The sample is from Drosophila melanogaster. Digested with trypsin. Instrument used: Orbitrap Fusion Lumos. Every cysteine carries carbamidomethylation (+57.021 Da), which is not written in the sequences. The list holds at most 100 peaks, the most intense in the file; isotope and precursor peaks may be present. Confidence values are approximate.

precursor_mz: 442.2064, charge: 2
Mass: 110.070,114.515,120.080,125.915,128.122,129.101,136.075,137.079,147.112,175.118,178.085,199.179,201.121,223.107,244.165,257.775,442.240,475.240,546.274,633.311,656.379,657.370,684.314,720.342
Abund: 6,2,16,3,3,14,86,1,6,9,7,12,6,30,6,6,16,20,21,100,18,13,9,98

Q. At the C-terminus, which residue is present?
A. Arginine, i.e. R.

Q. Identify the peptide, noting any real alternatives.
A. YSSAWNR (0.99)

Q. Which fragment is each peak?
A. 136.075: imm. Y; 137.079: imm. Y iso1; 175.118: y1; 223.107: a2; 475.240: y3; 546.274: y4; 633.311: y5; 720.342: y6

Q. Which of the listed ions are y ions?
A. y1, y3, y4, y5 and y6.

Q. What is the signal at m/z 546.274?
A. The ion at m/z 546.274 is y4, corresponding to the last 4 residues (AWNR), charge 1+.